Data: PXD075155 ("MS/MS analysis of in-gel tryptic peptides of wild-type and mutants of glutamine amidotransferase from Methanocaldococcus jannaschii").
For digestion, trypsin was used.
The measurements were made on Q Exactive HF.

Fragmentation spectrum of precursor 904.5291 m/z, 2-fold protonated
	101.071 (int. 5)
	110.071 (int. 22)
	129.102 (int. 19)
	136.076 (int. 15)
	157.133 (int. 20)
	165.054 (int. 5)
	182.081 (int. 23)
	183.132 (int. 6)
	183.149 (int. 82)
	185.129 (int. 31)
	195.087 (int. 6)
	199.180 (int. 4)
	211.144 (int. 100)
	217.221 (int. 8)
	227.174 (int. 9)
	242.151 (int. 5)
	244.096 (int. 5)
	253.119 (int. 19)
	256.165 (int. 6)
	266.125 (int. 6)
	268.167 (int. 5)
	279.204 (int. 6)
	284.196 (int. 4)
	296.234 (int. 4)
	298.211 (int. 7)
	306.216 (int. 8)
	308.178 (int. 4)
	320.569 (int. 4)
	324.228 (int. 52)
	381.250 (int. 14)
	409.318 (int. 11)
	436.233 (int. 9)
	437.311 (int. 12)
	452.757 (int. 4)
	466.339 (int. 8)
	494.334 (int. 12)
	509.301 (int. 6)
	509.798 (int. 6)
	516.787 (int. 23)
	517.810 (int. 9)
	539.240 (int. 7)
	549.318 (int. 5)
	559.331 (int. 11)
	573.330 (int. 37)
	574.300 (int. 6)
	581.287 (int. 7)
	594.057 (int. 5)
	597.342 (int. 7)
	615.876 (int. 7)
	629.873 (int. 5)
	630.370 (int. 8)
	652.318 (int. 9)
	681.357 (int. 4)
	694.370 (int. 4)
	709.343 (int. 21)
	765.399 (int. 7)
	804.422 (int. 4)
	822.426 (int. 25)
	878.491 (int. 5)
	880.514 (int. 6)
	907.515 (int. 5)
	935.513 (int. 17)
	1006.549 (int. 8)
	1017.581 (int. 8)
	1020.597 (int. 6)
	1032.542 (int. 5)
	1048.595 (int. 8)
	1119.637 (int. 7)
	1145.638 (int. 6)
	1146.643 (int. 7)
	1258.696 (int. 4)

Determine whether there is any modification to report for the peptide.
None to report.

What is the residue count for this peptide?
The peptide has 17 residues.

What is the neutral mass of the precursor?
1807.044 Da, i.e. (m/z − 1.00728) × 2.

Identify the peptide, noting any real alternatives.
LPILGICLGHQLIALAY
Estimated probability: 99%

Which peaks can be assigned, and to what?
211.144 → b2
183.149 → a2
324.228 → b3
573.330 → b11²⁺
185.129 → int(IA)
182.081 → y1
110.071 → imm(H)
157.133 → int(IA-CO)
253.119 → y2
136.076 → imm(Y)
381.250 → int(PILG)
437.311 → b4
494.334 → b5
409.318 → a4
436.233 → int(LGHQ)
227.174 → int(IL)
466.339 → a5
306.216 → b3-H2O
1017.581 → b10
1146.643 → b11 M+1
597.342 → int(PILGIC)
298.211 → int(LIA)
1145.638 → b11
266.125 → int(HQ)
509.798 → b10²⁺ M+1
256.165 → int(ALA)
195.087 → int(GH)
509.301 → b10²⁺
629.873 → b12²⁺
242.151 → int(QL)
101.071 → imm(Q)
296.234 → a3
199.180 → int(IL-CO)
284.196 → int(ILG)